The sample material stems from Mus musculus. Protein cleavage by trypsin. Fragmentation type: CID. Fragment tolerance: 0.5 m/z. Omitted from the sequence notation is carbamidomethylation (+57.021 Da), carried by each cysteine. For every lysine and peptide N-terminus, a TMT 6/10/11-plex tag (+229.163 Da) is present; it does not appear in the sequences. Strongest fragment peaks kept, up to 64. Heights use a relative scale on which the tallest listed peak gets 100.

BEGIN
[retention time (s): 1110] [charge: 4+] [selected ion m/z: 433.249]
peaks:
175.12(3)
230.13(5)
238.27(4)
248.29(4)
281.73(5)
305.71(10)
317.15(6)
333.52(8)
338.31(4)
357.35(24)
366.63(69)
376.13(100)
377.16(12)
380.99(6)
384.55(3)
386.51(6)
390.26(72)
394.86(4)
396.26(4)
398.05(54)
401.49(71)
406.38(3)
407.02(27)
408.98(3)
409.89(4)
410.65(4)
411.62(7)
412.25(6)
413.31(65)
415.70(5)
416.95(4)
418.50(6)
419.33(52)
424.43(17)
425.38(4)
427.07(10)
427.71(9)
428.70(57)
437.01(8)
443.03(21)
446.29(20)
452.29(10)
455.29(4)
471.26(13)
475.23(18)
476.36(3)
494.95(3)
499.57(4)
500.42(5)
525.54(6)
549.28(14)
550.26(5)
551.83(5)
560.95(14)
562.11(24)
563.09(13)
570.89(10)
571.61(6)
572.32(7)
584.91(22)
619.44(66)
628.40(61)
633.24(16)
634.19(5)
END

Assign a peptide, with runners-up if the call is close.
HENPPHGVASVK
Probability correct: 99%

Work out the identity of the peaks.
{"y1": 376.13, "b9^3+": 390.26, "b8^3+ or y5^2+": 366.63, "b10^2+": 628.40, "prec-H2O^4+": 428.70, "b10^3+": 419.33, "y3": 562.11, "b9^2+": 584.91, "y2": 475.23, "y4": 633.24, "b8^2+": 549.28, "y9^2+": 560.95, "b6^2+": 471.26, "y1 isotope": 377.16, "b11^3+": 452.29, "b3^2+": 305.71, "b7^3+": 333.52, "y4 isotope": 634.19, "y2 isotope": 476.36}

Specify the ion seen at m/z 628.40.
Peak at m/z 628.40, assigned b10^2+: the first 10 residues (HENPPHGVAS), charge 2+.

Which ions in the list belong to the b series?
b3, b6, b7, b8, b9, b10 and b11.

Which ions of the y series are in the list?
y1, y2, y3, y4 and y9.